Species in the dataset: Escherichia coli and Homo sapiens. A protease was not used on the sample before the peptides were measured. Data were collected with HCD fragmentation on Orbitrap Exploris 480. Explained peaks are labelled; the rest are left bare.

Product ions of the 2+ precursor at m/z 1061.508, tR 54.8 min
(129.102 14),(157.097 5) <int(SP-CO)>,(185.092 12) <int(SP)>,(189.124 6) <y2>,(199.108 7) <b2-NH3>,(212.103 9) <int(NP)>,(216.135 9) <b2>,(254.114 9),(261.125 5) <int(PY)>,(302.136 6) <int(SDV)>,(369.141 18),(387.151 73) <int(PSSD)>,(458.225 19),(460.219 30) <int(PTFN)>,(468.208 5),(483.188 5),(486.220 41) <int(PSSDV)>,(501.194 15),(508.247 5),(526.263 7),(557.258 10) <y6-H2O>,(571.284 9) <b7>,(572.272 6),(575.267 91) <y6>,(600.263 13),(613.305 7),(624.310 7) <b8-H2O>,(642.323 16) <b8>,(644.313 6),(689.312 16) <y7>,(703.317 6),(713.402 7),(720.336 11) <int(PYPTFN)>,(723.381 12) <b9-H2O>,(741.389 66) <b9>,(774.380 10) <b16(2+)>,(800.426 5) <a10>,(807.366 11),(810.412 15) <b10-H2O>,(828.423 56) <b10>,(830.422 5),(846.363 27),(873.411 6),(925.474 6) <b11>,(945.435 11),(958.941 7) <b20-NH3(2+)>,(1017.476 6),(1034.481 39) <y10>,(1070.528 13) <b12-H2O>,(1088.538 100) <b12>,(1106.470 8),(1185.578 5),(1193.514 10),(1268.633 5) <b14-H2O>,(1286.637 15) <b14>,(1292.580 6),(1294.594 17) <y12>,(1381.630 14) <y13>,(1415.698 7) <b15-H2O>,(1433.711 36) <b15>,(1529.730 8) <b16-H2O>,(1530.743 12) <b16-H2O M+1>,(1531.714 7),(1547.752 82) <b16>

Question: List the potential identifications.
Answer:
#1 SKGGPGSAVSPYPTFNPSSDVA, 99%

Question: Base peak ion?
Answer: m/z: 1088.538 | Ion: b12 | Description: the first 12 residues (SKGGPGSAVSPY), charge 1+

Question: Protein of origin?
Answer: Annexin A1 (ANXA1, P04083, Homo sapiens), residues 28 to 49.

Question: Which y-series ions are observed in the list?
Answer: y2, y6, y7, y10, y12 and y13.